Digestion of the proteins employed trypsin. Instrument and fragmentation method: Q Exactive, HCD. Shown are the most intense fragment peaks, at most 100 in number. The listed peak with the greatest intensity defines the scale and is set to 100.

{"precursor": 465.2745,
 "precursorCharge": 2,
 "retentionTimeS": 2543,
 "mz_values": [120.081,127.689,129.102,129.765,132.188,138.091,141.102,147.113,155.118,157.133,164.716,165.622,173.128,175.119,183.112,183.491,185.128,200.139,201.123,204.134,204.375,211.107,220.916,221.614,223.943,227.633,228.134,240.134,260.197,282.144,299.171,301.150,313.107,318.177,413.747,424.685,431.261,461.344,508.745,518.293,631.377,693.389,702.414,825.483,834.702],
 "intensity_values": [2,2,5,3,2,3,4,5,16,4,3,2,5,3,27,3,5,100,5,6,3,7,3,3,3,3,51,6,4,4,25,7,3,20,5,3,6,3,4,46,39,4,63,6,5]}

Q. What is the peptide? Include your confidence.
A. NLAISLNGK (99%)

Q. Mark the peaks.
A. 129.10 = y1-H2O+ | 147.11 = y1+ | 157.13 = int. LA-CO | 173.13 = int. IS-CO | 183.11 = int. IS-H2O | 185.13 = int. LA | 200.14 = a2+ | 201.12 = int. IS | 204.13 = y2+ | 211.11 = b2-NH3+ | 228.13 = b2+ | 282.14 = b3-NH3+ | 299.17 = b3+ | 301.15 = y3-NH3+ | 318.18 = y3+ | 431.26 = y4+ | 518.29 = y5+ | 631.38 = y6+ | 702.41 = y7+

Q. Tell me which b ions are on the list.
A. b2 and b3.

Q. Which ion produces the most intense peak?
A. The ion a2+ accounts for m/z 200.139: the first 2 residues (NL), charge 1+, minus CO.

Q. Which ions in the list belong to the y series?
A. y1, y2, y3, y4, y5, y6 and y7.

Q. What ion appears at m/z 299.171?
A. Peak at m/z 299.171, assigned b3+: the first 3 residues (NLA), charge 1+.